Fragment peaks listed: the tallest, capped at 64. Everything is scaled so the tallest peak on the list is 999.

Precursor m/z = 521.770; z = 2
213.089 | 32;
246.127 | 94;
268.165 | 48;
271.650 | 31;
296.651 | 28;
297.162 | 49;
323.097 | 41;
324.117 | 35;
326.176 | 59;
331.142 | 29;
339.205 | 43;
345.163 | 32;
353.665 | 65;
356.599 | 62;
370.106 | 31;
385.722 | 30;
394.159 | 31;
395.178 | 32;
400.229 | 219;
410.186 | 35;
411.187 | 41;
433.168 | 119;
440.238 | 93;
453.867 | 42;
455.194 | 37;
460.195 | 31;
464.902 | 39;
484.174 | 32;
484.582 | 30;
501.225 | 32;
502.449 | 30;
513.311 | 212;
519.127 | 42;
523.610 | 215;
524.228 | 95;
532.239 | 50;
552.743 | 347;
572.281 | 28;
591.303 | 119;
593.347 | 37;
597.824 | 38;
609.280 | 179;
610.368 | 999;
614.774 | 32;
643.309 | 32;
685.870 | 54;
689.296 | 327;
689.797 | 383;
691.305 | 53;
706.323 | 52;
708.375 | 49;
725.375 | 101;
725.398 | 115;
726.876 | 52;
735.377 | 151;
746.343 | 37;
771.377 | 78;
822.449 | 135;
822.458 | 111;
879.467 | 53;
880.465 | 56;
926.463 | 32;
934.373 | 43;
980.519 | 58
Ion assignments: 400.229 is y4, 513.311 is y5 +L, 610.368 is y6 +P, 725.398 is y7 +D, 822.449 is y8 +P, 879.467 is y9 +G, 440.238 is y9++, 433.168 is b4, 643.309 is b6 +PL, 771.377 is b8 +GA, 593.347 is y6-NH3, 708.375 is y7-NH3, 268.165 is int(PLG), 339.205 is int(PLGA), 880.465 is y9 13C
Suggested sequence: YGPDPLGAPR
Confidence in the match: 99%
Other candidates: none close
Modified residues: none
Chemical formula: C47H71N13O14
Matched intensity: 39%
Protein match: DNA 3'-5' helicase (addA, A0A0H3CCR6)
Taxon: Caulobacter vibrioides
Observed mass: 1041.525 Da
Residues the ladder does not order: G7-A8, P9-R10

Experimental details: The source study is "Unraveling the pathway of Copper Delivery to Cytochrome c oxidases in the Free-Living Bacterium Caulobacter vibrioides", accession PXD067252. Taxon: Caulobacter vibrioides NA1000. Sample conditions: strain: NA1000; material: whole cells. Digestion: trypsin. MS/MS acquired on timsTOF Pro.